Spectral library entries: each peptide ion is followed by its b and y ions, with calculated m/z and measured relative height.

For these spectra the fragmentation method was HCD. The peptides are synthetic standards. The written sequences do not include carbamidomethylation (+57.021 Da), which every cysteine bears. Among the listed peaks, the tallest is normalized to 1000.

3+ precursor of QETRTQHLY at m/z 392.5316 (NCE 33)
182.081;1000 y1
295.165;421 y2
308.656;40 b5(2+)
409.219;190 y6(2+)
441.215;90 b7(2+)
459.743;285 y7(2+)
497.757;100 b8(2+)
515.257;119 b4
524.265;157 y8(2+)
616.305;537 b5
661.330;90 y5
744.363;271 b6

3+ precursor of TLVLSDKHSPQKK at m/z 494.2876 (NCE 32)
147.113;51 y1
215.139;432 b2
250.663;4 y4(2+)
275.208;49 y2
294.179;7 y5(2+)
314.207;69 b3
362.709;24 y6(2+)
403.266;7 y3
426.756;73 y7(2+)
484.270;37 y8(2+)
491.272;4 b9(2+)
500.319;105 y4
527.786;271 y9(2+)
584.328;549 y10(2+)
587.351;100 y5
633.862;1000 y11(2+)
667.875;5 b12(2+)
690.404;64 y12(2+)
724.410;102 y6
852.505;27 y7
967.532;14 y8
981.536;2 b9
1054.564;66 y9
1167.648;6 y10

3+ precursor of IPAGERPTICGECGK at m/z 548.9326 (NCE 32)
147.113;88 y1
204.134;65 y2
211.144;50 b2
364.165;130 y3
550.229;20 y5
589.276;28 y10(2+)
653.798;22 y11(2+)
682.308;572 y12(2+)
710.260;95 y6
717.827;1000 y13(2+)
721.332;20 b13(2+)
766.353;487 y14(2+)
1021.444;26 y9

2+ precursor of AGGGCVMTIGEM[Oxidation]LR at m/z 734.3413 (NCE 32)
129.066;44 b2
175.119;105 y1
186.087;1000 b3
243.109;639 b4
288.203;42 y2
403.139;164 b5
418.221;13 y7(2+)
435.238;71 y3
502.208;157 b6
564.281;63 y4
621.302;632 y5
633.248;37 b7
734.387;584 y6
835.434;553 y7
966.475;736 y8
1065.543;260 y9

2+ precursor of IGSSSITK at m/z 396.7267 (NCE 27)
147.113;41 y1
171.113;145 b2
248.160;136 y2
258.145;15 b3
311.674;3 y6(2+)
361.245;23 y3
432.209;22 b5
448.277;43 y4
535.309;67 y5
622.341;282 y6
679.362;1000 y7

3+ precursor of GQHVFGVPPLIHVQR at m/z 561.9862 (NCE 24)
175.119;19 y1
186.087;19 b2
270.156;66 y4(2+)
303.178;23 y2
323.146;140 b3
326.698;41 y5(2+)
363.190;7 b7(2+)
402.246;49 y3
411.716;94 b8(2+)
422.215;153 b4
431.767;38 y7(2+)
460.243;40 b9(2+)
480.293;1000 y8(2+)
516.785;25 b10(2+)
529.827;19 y9(2+)
539.305;136 y4
558.338;54 y10(2+)
569.283;47 b5
573.327;11 b11(2+)
626.305;42 b6
631.872;193 y11(2+)
641.856;18 b12(2+)
652.389;79 y5
681.406;41 y12(2+)
691.391;5 b13(2+)
725.373;287 b7
749.936;50 y13(2+)
765.473;28 y6
822.426;21 b8
862.526;139 y7
959.578;106 y8
1032.562;33 b10
1145.647;13 b11
1262.737;5 y11

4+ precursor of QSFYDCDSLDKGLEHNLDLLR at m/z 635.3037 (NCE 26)
175.119;31 y1
216.098;70 b2
288.203;8 y2
363.166;22 b3
372.224;9 y6(2+)
401.287;55 y3
436.586;29 y11(3+)
440.754;86 y7(2+)
474.928;19 y12(3+)
505.275;18 y8(2+)
512.623;13 y13(3+)
516.314;94 y4
526.230;5 b4
541.634;112 y14(3+)
561.817;10 y9(2+)
579.976;50 y15(3+)
590.328;86 y10(2+)
629.398;102 y5
633.319;386 y16(3+)
637.272;3 b16(3+)
641.257;10 b5
654.375;84 y11(2+)
671.662;1000 y17(3+)
711.889;102 y12(2+)
726.016;615 y18(3+)
743.441;115 y6
768.431;50 y13(2+)
775.039;233 y19(3+)
804.050;78 y20(3+)
811.947;94 y14(2+)
829.854;2 b14(2+)
869.460;74 y15(2+)
880.500;21 y7
916.314;3 b7
949.475;40 y16(2+)
1003.346;3 b8
1006.989;70 y17(2+)
1009.543;10 y8
1088.521;18 y18(2+)
1179.648;7 y10
1231.457;3 b10

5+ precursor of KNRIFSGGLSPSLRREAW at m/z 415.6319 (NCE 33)
200.127;6 b3(2+)
205.097;103 y1
243.145;5 b2
256.669;80 b4(2+)
276.134;15 y2
325.191;4 b9(3+)
338.854;142 y8(3+)
354.201;12 b10(3+)
367.865;7 y9(3+)
373.719;17 b6(2+)
399.246;22 b3
402.230;44 b7(2+)
415.735;578 y6(2+)
430.741;330 b8(2+)
459.251;263 y7(2+)
487.283;136 b9(2+)
505.291;3 b14(3+)
507.778;1000 y8(2+)
512.330;15 b4
530.799;7 b10(2+)
551.294;263 y9(2+)
559.302;5 y15(3+)
561.278;14 y4
607.836;8 y10(2+)
659.399;9 b5
746.431;4 b6
803.452;4 b7
860.474;78 b8

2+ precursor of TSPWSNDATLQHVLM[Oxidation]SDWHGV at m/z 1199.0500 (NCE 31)
189.087;63 b2
312.167;1000 y3
498.246;525 y4
559.251;56 b5
613.273;136 y5
700.305;299 y6
788.321;86 b7
847.340;255 y7
859.358;93 b8
919.928;80 y16(2+)
960.406;496 b9
960.424;496 y8
963.444;195 y17(2+)
1043.470;43 b18(2+)
1056.484;95 y18(2+)
1059.493;259 y9
1073.490;616 b10
1105.010;865 y19(2+)
1112.000;110 b19(2+)
1140.511;64 b20(2+)
1148.526;78 y20(2+)
1196.552;417 y10
1201.548;75 b11
1324.610;122 y11
1338.607;217 b12
1437.676;357 b13
1437.694;357 y12
1538.742;162 y13
1550.760;124 b14
1609.779;171 y14
1724.806;68 y15
1838.849;51 y16
1899.854;82 b17
1925.881;85 y17

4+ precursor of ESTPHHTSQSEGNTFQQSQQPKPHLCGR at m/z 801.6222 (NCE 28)
175.119;39 y1
217.082;114 b2
232.140;56 y2
345.154;23 b6(2+)
370.187;85 y6(2+)
392.171;133 y3
434.235;22 y7(2+)
439.194;31 b8(2+)
482.761;208 y8(2+)
503.223;73 b9(2+)
505.255;80 y4
521.932;26 y13(3+)
546.739;69 b10(2+)
552.241;47 b5
570.955;126 y14(3+)
604.637;71 y15(3+)
610.819;68 y10(2+)
611.260;115 b11(2+)
639.771;129 b12(2+)
642.314;34 y5
654.336;512 y11(2+)
661.659;32 y17(3+)
689.300;80 b6
696.792;165 b13(2+)
718.365;619 y12(2+)
739.367;743 y6
747.316;211 b14(2+)
747.325;211 b20(3+)
782.394;827 y13(2+)
790.348;99 b7
820.850;65 b15(2+)
855.928;1000 y14(2+)
877.380;65 b8
884.749;77 y23(3+)
906.452;404 y15(2+)
930.436;91 y24(3+)
962.786;149 y25(3+)
963.474;392 y16(2+)
964.515;497 y8
991.984;538 y17(2+)
1005.438;92 b9
1056.506;166 y18(2+)
1100.022;204 y19(2+)
1207.567;33 y21(2+)
1221.513;59 b11
1258.091;25 y22(2+)
1278.535;71 b12
1307.664;68 y11
1326.620;30 y23(2+)
1392.578;59 b13

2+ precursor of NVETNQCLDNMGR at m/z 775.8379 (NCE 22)
175.119;92 y1
214.119;821 b2
232.140;384 y2
343.161;453 b3
363.181;129 y3
444.209;206 b4
477.224;275 y4
554.237;108 y9(2+)
558.252;87 b5
592.251;462 y5
604.761;111 y10(2+)
669.282;830 y11(2+)
686.310;233 b6
705.335;280 y6
718.816;148 y12(2+)
846.341;45 b7
865.365;695 y7
959.425;73 b8
993.424;392 y8
1074.452;66 b9
1107.467;535 y9
1188.495;53 b10
1208.515;970 y10
1319.536;190 b11
1337.557;1000 y11